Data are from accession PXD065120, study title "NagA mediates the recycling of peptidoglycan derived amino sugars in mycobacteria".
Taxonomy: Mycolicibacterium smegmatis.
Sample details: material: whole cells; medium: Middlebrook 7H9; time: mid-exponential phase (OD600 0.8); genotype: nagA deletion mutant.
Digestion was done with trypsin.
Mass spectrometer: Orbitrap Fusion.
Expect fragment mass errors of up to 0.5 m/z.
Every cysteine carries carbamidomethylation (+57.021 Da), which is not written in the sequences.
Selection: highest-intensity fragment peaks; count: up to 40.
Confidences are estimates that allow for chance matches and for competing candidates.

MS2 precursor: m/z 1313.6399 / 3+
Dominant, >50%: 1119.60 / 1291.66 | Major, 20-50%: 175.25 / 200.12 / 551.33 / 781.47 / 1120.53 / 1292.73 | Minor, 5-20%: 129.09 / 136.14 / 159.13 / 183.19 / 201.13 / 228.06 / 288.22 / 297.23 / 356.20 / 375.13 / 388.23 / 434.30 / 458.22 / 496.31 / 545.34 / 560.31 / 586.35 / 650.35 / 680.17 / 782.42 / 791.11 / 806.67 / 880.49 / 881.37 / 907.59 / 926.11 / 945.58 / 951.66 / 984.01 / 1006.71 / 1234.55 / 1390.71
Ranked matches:
1) QVGLDTAIAHGM[Oxidation]LTM[Oxidation]GLGGGYVTSWVGDPAAVTEYNVR (90%)
Chemical formula: C172H268N46O56S2 | Error: -0.0 ppm | Bonds covered: 12 of 37 | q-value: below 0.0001 | Measured neutral mass: 3937.898 Da | Order not fixed by the main ion series: Q1-V2, G3-H10, G11-W25, P29-A30, T33-E34, N36-V37
Peak identities: immonium Y = 136.14 | immonium W = 159.13 | y1 = 175.25 | a2 = 200.12 | b2 = 228.06 | y3 = 388.23 | b5-NH3 = 496.31 | y4 = 551.33 | y10 2+ = 560.31 | a6 = 586.35 | y6 = 781.47 | y6 isotope = 782.42 | y7 = 880.49 | y7 isotope = 881.37 | y8 = 951.66 | b10 = 1006.71 | y10 = 1119.60 | y10 isotope = 1120.53 | y11 = 1234.55 | y12 = 1291.66 | y12 isotope = 1292.73 | y13 = 1390.71